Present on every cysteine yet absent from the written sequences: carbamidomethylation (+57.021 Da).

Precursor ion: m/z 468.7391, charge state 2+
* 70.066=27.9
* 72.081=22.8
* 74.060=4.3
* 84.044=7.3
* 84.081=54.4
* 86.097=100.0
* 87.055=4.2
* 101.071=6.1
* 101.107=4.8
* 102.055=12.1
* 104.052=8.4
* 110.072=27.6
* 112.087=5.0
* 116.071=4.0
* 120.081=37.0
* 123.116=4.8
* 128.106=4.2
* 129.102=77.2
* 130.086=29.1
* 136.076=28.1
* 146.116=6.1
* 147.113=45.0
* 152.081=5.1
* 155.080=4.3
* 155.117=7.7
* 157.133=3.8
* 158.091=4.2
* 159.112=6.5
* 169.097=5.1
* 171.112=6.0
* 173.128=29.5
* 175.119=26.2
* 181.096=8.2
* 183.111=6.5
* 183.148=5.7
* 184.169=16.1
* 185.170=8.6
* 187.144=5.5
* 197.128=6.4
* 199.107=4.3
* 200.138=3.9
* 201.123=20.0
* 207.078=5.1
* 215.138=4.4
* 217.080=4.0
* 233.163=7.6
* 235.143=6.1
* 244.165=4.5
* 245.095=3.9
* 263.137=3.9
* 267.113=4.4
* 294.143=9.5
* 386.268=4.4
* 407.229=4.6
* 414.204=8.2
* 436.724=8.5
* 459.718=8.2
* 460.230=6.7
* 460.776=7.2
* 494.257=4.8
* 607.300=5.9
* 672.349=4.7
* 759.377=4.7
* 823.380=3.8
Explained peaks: 147.113 (y1+ +K), 294.143 (y2+ +M[Oxidation]), 407.229 (y3+ +L), 607.300 (y5+ +AE), 823.380 (y7+ +SE), 201.123 (b2+ +LS), 129.102 (y1-H2O+), 130.086 (y1-NH3+), 672.349 (y6-CH4SO+), 759.377 (y7-CH4SO+), 183.111 (b2-H2O+), 173.128 (a2+), 460.230 (precursor-NH3++), 84.044 (immonium E-H2O), 84.081 (immonium K-NH3), 86.097 (immonium L/I), 101.107 (immonium K), 102.055 (immonium E), 104.052 (immonium M)
Top candidate: LSEAELM[Oxidation]K [0.99]
Modified residues: oxidation on M7; Mass error: +0.3 ppm; Intensity explained: 52%; Bond coverage: 6 of 7; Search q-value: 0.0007; Neutral mass: 935.464 Da; Stretches of unproven order: A4-E5

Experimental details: Taxon: Mus musculus. Sample details: strain: C57BL/6; material: jejunum enterocytes. Proteins were subjected to digestion with trypsin. Peptides were fragmented with HCD.